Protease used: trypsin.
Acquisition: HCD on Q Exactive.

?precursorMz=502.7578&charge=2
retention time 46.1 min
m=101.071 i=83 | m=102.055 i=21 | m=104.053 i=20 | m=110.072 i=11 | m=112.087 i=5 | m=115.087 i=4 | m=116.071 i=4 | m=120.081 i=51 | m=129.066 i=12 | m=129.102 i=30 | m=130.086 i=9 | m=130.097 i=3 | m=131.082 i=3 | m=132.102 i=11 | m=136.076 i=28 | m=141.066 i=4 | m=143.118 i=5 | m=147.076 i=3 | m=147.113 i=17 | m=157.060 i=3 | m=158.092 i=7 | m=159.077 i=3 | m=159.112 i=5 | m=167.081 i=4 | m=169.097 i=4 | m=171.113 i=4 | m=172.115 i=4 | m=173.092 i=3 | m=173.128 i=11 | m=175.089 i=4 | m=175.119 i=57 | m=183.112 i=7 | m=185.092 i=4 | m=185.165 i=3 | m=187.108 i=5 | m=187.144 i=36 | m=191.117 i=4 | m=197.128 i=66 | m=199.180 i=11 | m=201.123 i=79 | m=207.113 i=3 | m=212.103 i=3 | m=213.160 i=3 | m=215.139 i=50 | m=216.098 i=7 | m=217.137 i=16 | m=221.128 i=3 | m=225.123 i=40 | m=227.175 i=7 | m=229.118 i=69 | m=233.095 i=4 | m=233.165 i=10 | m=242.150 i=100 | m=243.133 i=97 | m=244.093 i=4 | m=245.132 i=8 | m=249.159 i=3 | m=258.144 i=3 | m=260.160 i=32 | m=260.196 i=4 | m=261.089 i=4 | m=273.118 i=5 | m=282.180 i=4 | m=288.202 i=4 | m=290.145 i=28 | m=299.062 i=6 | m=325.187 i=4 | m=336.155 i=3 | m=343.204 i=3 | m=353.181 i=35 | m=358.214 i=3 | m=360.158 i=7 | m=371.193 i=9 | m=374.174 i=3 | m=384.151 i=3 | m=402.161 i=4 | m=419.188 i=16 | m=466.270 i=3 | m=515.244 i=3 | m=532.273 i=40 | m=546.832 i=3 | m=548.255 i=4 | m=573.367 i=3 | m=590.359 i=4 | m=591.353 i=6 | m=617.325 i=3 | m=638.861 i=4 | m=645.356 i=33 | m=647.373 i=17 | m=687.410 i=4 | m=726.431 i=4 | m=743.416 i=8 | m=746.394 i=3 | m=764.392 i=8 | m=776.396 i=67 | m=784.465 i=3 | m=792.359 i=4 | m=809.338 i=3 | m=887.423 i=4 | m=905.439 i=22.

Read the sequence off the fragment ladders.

Taking the precursor at m/z 502.7578 with its charge of 2+, we get a neutral mass of 1003.501 Da.

y series | from C-terminus | start H2O + H+ (19.018):
y1 175.119: +156.101 = R
y2 290.145: +115.026 = D
y3 419.188: +129.043 = E
y4 532.273: +113.085 = L/I
y5 645.356: +113.083 = L/I
y6 776.396: +131.040 = M
y7 905.439: +129.043 = E
Mass difference, last y ion to MH+: 99.07 = V

The b series goes from the N-terminus, and its starting value is a proton (1.007):
b2 229.118: +228.111 = a gap that may be D + L/I, or E + V, or M + P (this step gives no order)
b3 360.158: +131.040 = M

The matched sequence, VEMLLEDR, has a theoretical mass of 1003.501 Da. The steps do not tell L from I, so the letters chosen there are not shown by the ladders.

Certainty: 0.99
Peaks accounted for: 201.123: a2 | 229.118: b2 | 776.396: y6 | 175.119: y1 | 532.273: y4 | 645.356: y5 | 290.145: y2 | 905.439: y7 | 102.055: imm. E | 104.053: imm. M | 419.188: y3 | 158.092: y1-NH3 | 360.158: b3 | 273.118: y2-NH3 | 112.087: imm. R-NH3 | 887.423: y7-H2O | 402.161: y3-NH3 | 358.214: MLL internal | 515.244: y4-NH3 | 374.174: EML internal